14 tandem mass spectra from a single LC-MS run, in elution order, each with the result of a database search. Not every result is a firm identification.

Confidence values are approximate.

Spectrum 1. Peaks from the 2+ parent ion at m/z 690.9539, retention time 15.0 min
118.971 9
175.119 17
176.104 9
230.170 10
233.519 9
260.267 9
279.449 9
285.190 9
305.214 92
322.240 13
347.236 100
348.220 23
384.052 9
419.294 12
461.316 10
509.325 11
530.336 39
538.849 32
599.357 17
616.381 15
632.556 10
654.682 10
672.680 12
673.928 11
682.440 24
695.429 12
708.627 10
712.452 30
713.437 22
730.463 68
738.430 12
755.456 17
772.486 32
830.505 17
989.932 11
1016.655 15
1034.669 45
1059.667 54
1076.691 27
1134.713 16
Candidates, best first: unassigned

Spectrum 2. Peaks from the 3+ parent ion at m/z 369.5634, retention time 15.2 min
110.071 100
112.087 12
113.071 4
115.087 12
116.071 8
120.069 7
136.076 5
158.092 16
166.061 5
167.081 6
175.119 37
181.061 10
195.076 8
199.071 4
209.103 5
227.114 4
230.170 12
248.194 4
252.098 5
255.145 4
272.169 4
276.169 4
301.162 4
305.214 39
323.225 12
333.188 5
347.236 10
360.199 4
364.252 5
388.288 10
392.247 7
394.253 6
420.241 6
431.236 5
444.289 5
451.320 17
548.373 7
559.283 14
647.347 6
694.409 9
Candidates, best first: unknown

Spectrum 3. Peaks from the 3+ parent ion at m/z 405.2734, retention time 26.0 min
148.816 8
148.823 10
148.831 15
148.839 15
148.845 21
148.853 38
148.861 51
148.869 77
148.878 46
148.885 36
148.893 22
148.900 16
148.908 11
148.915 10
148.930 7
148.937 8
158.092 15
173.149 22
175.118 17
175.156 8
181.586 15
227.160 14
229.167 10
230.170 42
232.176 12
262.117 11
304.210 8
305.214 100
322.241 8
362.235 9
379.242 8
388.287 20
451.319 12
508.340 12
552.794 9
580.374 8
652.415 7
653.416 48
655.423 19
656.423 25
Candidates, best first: not identified

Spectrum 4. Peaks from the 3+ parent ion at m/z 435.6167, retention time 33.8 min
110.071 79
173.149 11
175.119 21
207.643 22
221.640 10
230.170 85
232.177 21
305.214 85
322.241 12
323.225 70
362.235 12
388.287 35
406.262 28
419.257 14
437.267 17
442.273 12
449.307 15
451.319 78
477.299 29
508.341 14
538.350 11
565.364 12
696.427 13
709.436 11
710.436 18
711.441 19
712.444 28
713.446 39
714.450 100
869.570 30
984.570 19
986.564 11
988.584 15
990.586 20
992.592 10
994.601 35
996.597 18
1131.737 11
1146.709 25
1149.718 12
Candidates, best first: no confident match

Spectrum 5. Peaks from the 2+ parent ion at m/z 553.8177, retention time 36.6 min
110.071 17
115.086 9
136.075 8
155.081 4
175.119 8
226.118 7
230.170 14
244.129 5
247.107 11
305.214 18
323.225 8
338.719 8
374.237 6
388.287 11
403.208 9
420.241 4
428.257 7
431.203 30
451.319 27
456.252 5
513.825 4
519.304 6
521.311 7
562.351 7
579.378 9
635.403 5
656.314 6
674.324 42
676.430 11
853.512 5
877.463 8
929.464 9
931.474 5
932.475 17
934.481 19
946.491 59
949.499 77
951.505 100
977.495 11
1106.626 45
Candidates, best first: no confident match

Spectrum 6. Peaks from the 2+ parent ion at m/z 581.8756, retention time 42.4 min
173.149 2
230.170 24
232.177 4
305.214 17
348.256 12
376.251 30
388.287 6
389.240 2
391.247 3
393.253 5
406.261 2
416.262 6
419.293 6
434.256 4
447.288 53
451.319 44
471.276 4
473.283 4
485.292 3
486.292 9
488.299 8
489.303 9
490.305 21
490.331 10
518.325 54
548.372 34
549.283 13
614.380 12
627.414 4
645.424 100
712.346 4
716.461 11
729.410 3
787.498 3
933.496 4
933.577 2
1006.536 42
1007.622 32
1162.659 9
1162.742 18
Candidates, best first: no reliable match

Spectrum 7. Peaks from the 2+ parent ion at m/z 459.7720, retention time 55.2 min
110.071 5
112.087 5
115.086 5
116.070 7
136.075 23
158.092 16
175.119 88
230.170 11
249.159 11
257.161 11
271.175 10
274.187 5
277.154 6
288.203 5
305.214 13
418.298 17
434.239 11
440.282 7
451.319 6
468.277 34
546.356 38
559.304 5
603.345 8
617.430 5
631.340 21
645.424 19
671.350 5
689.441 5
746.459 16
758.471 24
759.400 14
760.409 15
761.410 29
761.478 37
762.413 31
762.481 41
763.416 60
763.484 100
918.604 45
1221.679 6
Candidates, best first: unidentified

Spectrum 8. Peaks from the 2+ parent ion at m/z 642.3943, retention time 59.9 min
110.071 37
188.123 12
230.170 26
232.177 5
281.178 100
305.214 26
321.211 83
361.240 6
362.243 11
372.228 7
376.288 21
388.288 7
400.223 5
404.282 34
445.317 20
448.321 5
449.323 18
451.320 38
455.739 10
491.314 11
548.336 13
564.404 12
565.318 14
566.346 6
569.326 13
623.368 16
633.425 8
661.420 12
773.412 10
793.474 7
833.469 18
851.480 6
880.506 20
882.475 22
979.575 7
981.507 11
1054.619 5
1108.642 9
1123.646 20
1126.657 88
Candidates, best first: {"(tmtpro)-VSGLGDK(tmtpro)": 0.99}
Assigned peaks: 305.214: whole tag, 376.288: a1, 404.282: b1, 451.320: y1, 491.314: b2, 548.336: b3, 566.346: y2, 623.368: y3, 633.425: a4, 661.420: b4, 793.474: y5, 833.469: b6, 880.506: y6

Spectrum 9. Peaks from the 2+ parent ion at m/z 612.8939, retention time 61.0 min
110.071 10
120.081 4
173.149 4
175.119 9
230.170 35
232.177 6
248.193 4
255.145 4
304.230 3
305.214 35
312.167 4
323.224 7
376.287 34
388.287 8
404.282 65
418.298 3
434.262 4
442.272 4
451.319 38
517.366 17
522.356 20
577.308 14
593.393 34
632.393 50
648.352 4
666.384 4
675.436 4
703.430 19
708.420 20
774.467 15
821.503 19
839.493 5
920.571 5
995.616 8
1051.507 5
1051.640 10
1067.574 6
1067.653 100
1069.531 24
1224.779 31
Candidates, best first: unidentified

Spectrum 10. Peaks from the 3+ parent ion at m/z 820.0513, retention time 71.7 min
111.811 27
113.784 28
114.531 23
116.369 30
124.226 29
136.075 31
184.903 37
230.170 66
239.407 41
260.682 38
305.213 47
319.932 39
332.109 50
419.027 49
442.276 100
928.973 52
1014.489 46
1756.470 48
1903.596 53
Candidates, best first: no reliable match

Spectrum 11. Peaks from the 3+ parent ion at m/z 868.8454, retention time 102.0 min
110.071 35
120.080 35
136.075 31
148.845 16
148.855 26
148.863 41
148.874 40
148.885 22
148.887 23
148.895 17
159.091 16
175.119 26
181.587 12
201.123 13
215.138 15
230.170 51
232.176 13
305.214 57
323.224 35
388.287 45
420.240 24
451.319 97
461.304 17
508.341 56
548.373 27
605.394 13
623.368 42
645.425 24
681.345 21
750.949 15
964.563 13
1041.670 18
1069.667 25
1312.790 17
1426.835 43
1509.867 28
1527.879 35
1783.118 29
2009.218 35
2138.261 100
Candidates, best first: none found

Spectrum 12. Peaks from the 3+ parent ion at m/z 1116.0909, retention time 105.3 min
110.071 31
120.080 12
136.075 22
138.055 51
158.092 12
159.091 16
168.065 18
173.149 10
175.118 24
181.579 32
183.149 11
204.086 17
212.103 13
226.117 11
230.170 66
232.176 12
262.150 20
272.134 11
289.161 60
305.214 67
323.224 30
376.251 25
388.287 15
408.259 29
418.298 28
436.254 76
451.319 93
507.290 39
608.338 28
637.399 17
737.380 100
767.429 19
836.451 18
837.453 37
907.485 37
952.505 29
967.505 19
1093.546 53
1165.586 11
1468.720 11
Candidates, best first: unassigned

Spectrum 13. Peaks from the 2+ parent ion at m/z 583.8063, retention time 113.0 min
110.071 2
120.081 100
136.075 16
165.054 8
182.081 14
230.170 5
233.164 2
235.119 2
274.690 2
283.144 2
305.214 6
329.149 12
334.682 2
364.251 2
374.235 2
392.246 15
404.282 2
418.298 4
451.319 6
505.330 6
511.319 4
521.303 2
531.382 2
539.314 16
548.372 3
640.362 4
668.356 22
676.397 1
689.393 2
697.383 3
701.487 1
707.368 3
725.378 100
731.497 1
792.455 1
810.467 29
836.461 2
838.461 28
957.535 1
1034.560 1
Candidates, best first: unidentified

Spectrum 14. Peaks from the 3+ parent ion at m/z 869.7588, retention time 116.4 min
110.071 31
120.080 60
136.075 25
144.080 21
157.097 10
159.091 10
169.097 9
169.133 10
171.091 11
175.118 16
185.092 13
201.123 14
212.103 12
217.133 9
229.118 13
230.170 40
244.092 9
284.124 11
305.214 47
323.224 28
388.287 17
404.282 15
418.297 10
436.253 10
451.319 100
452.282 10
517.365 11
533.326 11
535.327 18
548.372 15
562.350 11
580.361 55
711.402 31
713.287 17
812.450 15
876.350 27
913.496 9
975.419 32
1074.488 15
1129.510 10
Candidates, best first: unknown

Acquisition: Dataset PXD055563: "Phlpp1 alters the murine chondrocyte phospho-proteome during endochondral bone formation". organism=Mus musculus. Recorded for this sample: material: chondrocytes; extract: total protein (unenriched); fraction: 09. Proteins were digested with trypsin. The instrument used was Orbitrap Fusion Lumos.